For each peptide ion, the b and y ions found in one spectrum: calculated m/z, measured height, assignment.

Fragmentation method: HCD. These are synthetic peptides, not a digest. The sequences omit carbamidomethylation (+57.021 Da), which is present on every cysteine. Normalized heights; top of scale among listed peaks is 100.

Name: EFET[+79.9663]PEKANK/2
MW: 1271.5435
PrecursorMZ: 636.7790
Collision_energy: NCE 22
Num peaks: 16
147.113 30 y1
261.156 14 y2
277.118 18 b2
332.193 54 y3
406.161 21 b3
434.202 12 y7^2
460.288 36 y4
471.186 40 b7^2
498.724 23 y8^2
572.258 33 y9^2
587.175 12 b4
686.383 100 y6
813.270 18 b6
867.397 33 y7
941.365 27 b7
1126.445 28 b9

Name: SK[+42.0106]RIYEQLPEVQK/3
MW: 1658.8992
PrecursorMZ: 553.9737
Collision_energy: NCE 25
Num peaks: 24
147.113 4 y1
258.145 3 b2
275.171 2 y2
300.671 29 y5^2
345.700 3 b5^2
357.213 4 y6^2
374.240 4 y3
410.222 12 b6^2
414.246 2 b3
474.251 45 b7^2
503.282 2 y4
527.330 6 b4
530.793 21 b8^2
600.335 100 y5
643.841 1 b10^2
690.393 7 b5
701.888 6 y11^2
713.419 17 y6
819.436 10 b6
841.478 6 y7
947.495 31 b7
970.520 3 y8
1060.579 14 b8
1286.674 2 b10

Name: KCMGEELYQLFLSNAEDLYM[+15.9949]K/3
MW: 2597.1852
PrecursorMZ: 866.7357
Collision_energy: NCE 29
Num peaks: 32
147.113 9 y1
289.133 3 b2
294.148 32 y2
420.173 6 b3
424.686 6 b7^2
457.212 40 y3
506.217 15 b8^2
570.247 23 b9^2
600.284 3 y10^2
606.237 13 b5
626.789 42 b10^2
685.323 26 y5
700.323 11 b11^2
735.280 31 b6
756.865 3 b12^2
800.381 4 b13^2
814.365 35 y6
848.364 82 b7
885.402 34 y7
892.921 16 b15^2
957.442 5 b16^2
999.445 43 y8
1011.427 42 b8
1086.477 100 y9
1139.486 71 b9
1199.561 49 y10
1235.552 8 y20^2
1252.570 56 b10
1346.630 28 y11
1399.638 27 b11
1459.714 9 y12
1512.723 7 b12

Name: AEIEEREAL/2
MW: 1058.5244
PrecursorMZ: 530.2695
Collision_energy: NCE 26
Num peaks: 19
132.102 15 y1
201.087 82 b2
203.139 7 y2
314.171 14 b3
364.682 4 b6^2
373.688 1 y6^2
429.204 7 b7^2
430.230 44 y7^2
443.214 5 b4
464.722 5 b8^2
488.283 10 y4
494.751 2 y8^2
617.325 40 y5
728.357 18 b6
746.368 93 y6
857.400 12 b7
859.452 100 y7
928.437 17 b8
988.495 3 y8

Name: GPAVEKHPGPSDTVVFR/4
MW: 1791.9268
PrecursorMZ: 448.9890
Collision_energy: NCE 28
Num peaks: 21
155.081 9 b2
175.119 13 y1
211.132 5 y3^2
226.119 11 b3
260.666 1 y4^2
322.187 31 y2
325.187 5 b4
421.256 100 y3
425.211 3 b13^3
437.233 2 b9^2
520.324 12 y4
529.275 4 b11^2
537.783 1 y10^2
582.325 2 b6
586.788 28 b12^2
606.312 1 y11^2
621.372 2 y5
637.312 24 b13^2
686.846 3 b14^2
719.383 4 b7
873.458 1 b9

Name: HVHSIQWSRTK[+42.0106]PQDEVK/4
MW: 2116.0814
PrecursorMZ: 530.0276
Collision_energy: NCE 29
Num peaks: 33
147.113 28 y1
187.600 3 b3^2
231.116 18 b4^2
237.135 13 b2
246.181 26 y2
287.658 12 b5^2
351.688 34 b6^2
358.185 6 y6^2
374.194 11 b3
375.224 5 y3
444.727 3 b7^2
461.226 29 b4
468.249 9 b11^3
490.251 6 y4
500.600 2 b12^3
515.267 8 y12^3
543.287 2 b13^3
574.310 12 b5
581.629 5 b14^3
581.972 8 y14^3
615.328 32 y10^2
616.818 2 b10^2
627.659 2 y15^3
701.871 22 b11^2
702.368 28 b6
708.367 100 y11^2
715.362 20 y6
772.397 82 y12^2
814.426 2 b13^2
828.939 3 y13^2
871.940 5 b14^2
872.455 12 y14^2
936.461 5 b15^2

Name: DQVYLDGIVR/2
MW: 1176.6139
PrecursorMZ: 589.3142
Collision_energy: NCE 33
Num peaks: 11
175.119 8 y1
244.093 100 b2
274.187 3 y2
343.161 20 b3
387.271 1 y3
444.293 40 y4
506.225 2 b4
559.320 24 y5
672.404 38 y6
835.467 94 y7
934.536 50 y8

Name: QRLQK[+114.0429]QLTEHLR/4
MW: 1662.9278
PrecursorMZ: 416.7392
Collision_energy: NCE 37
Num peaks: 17
175.119 64 y1
199.629 1 b3^2
213.135 31 y3^2
277.656 4 y4^2
285.167 18 b2
288.203 63 y2
328.180 17 y5^2
384.722 12 y6^2
398.251 30 b3
425.262 89 y3
448.751 2 y7^2
526.310 75 b4
554.305 64 y4
620.344 5 b9^2
655.352 100 y5
768.436 41 y6
896.506 13 b6

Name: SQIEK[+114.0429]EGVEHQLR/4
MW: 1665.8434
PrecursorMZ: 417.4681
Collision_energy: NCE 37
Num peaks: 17
175.119 52 y1
216.098 81 b2
277.164 45 y4^2
288.203 37 y2
329.182 7 b3
341.685 8 y5^2
391.219 9 y6^2
416.262 83 y3
419.730 47 y7^2
458.225 4 b4
484.251 16 y8^2
553.320 100 y4
605.320 3 y9^2
682.363 81 y5
781.432 10 y6
838.453 53 y7
967.496 38 y8

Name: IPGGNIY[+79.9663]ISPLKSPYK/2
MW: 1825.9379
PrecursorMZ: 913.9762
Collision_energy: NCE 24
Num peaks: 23
147.113 2 y1
211.144 2 b2
407.229 13 y3
439.230 6 b5
494.261 17 y4
552.314 6 b6
622.356 2 y5
780.397 5 y13^2
795.344 8 b7
808.908 89 y14^2
832.493 11 y7
840.923 8 b15^2
857.434 100 y15^2
908.428 12 b8
919.525 12 y8
995.460 6 b9
1032.609 8 y9
1205.597 2 b11
1275.638 10 y10
1333.692 11 b12
1388.723 3 y11
1420.724 3 b13
1616.808 2 y14